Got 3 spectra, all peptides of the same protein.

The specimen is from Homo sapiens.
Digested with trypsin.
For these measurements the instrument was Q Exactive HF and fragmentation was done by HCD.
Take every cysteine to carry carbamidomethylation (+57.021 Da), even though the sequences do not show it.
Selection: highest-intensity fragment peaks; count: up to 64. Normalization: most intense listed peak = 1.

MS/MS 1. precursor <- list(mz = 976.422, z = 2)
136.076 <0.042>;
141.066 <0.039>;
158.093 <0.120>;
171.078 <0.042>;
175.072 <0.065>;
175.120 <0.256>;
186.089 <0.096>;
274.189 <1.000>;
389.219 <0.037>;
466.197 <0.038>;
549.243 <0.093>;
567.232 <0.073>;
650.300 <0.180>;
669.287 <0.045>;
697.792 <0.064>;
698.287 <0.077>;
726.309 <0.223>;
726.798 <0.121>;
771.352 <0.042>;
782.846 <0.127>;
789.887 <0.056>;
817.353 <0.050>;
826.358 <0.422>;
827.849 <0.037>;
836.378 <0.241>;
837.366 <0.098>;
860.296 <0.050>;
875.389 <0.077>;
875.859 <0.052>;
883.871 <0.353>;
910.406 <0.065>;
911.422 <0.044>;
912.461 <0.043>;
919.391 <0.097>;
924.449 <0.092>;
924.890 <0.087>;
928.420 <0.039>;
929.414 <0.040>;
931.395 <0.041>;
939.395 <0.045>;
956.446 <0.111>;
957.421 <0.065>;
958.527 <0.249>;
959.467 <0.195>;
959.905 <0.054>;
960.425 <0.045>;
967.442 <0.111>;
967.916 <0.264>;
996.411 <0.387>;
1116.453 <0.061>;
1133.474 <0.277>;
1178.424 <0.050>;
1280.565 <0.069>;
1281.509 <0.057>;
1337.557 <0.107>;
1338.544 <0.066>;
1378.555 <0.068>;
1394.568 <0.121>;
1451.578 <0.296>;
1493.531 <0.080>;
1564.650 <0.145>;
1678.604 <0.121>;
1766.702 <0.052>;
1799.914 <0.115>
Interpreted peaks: 158.093 a2; 175.120 y1; 186.089 b2; 274.189 y2; 389.219 y3; 549.243 y4; 567.232 y8 2+; 650.300 y5; 669.287 y10 2+; 697.792 y11 2+; 698.287 y11 2+ isotope; 726.309 y12 2+; 782.846 y13 2+; 817.353 y14-H2O 2+; 826.358 y14 2+; 836.378 y6; 883.871 y15 2+; 919.391 y16 2+; 939.395 b10-NH3; 967.916 precursor-NH3 2+; 996.411 y7; 1116.453 b11; 1133.474 y8; 1337.557 y10; 1394.568 y11; 1451.578 y12; 1564.650 y13; 1678.604 b15; 1766.702 y15
Putative peptide: NAN[Deamidated]SLGGGFHCWTCDVR
Confidence: high

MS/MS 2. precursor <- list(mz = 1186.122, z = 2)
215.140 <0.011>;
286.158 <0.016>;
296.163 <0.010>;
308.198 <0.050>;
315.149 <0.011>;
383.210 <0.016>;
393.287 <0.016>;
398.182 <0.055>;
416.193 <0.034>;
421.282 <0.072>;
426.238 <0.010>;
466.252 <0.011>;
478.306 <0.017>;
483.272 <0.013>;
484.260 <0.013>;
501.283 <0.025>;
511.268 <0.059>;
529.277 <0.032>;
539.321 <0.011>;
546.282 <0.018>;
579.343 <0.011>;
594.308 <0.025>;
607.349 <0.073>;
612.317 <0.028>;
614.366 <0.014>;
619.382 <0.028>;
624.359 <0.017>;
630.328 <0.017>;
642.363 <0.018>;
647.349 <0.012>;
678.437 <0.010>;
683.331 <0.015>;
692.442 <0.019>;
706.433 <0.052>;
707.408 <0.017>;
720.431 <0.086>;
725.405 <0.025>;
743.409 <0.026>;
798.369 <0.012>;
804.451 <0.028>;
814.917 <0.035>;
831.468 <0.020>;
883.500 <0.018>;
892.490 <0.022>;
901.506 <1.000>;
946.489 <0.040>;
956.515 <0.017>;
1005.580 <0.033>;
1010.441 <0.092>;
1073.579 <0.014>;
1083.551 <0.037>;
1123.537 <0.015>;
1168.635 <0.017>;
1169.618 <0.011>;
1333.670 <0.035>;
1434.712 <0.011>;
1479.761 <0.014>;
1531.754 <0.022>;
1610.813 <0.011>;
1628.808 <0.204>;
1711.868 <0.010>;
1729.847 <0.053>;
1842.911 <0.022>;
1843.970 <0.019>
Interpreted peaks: 296.163 TPP internal; 315.149 b3; 398.182 b4-H2O; 416.193 b4; 421.282 PIIP internal; 501.283 a5; 511.268 b5-H2O; 529.277 b5; 546.282 y4; 614.366 a6; 619.382 PPTPII internal; 624.359 b6-H2O; 642.363 b6; 683.331 y5; 725.405 b7-H2O; 743.409 b7; 798.369 y6; 814.917 y14 2+; 1010.441 y8; 1123.537 y9; 1333.670 y11; 1434.712 y12; 1531.754 y13; 1610.813 y14-H2O; 1628.808 y14; 1711.868 y15-H2O; 1729.847 y15; 1842.911 y16
Putative peptide: AGWTIITPPTPIIPDDHPLWM
Confidence: high

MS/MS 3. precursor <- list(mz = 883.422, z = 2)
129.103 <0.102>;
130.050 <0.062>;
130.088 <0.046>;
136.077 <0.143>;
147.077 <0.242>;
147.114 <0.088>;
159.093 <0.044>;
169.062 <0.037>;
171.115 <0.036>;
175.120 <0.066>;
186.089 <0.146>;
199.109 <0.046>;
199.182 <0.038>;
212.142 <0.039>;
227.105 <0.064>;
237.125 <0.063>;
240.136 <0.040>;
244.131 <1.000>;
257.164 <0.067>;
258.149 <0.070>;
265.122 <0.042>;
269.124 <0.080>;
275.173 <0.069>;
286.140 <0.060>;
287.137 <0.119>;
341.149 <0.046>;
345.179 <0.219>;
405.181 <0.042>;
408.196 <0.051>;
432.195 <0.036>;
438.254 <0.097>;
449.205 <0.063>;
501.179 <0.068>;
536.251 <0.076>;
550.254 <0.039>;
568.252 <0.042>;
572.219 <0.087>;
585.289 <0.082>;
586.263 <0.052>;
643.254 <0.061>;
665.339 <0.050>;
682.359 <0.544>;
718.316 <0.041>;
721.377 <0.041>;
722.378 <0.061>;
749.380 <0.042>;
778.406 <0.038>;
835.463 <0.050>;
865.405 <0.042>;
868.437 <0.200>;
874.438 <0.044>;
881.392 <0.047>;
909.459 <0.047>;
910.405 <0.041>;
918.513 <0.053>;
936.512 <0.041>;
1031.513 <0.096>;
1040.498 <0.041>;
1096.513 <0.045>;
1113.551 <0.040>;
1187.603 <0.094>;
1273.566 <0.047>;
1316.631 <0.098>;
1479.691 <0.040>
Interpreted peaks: 129.103 y1-H2O; 130.088 y1-NH3; 136.077 immonium Y; 147.114 y1; 159.093 immonium W; 169.062 b2-NH3; 186.089 b2; 257.164 y2-H2O; 258.149 y2-NH3; 269.124 b3-H2O; 275.173 y2; 287.137 b3; 408.196 PFY internal; 432.195 b4-H2O; 449.205 YEK[Formyl] internal; 536.251 PFYQ internal; 550.254 TYEK[Formyl] internal; 665.339 y5-NH3; 682.359 y5; 718.316 b6-NH3; 868.437 y6; 1031.513 y7; 1187.603 y8; 1316.631 y9; 1479.691 y10
Putative peptide: ANTYEK[Formyl]YWPFYQK
Confidence: fairly high

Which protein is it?
Glycine amidinotransferase, mitochondrial (GATM, P50440).

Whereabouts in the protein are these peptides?
ANTYEKYWPFYQK (97-109), AGWTIITPPTPIIPDDHPLWM (333-353), NANSLGGGFHCWTCDVR (397-413).

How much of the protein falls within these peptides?
In residues: 51 of 423, or 12%.